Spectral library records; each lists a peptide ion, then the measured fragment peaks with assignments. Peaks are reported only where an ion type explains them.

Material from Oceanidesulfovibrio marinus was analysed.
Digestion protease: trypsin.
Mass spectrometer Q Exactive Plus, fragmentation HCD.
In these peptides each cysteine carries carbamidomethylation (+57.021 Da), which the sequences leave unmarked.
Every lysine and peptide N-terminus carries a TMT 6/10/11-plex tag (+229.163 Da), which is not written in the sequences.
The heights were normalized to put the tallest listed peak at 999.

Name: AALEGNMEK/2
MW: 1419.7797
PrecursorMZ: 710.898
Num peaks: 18
230.170 999 cleaved tag
273.211 158 a1
301.207 309 b1
344.249 58 a2
372.244 299 b2
376.274 397 y1
457.333 48 a3
485.327 165 b3
505.317 97 y2
614.370 217 b4
636.358 65 y3
702.388 204 p-NH3(2+)
785.434 74 b6
807.422 218 y5
936.466 110 y6
1045.515 125 b8
1049.551 131 y7
1120.587 115 y8
Confidence: confident, 99%